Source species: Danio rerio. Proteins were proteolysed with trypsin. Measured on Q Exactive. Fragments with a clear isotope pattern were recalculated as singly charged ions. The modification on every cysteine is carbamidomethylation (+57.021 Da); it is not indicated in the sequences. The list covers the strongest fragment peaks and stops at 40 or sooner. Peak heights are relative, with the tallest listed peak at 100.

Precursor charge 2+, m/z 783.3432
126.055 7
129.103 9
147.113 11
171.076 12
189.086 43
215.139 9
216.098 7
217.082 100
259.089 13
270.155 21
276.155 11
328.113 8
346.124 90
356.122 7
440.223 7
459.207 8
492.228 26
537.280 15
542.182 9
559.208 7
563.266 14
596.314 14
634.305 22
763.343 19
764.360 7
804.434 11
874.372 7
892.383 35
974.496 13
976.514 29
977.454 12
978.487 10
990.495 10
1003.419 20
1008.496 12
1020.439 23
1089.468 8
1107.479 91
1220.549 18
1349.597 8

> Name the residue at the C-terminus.
Lysine [K].

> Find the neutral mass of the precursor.
From (m/z − 1.00728) × 2 we get 1564.672 Da.

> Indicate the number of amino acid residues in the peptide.
The peptide has 14 residues.

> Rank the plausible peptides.
SEELSQEEAASEEK, very strong

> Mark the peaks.
129.10	y1-H2O
147.11	y1
189.09	a2
216.10	int(SQ)
217.08	b2
259.09	int(EE)
276.16	y2
328.11	b3-H2O
346.12	b3
459.21	b4
492.23	y4
563.27	y5
634.31	y6
763.34	y7
874.37	y8-H2O
892.38	y8
1003.42	b9
1020.44	y9
1089.47	y10-H2O
1107.48	y10
1220.55	y11
1349.60	y12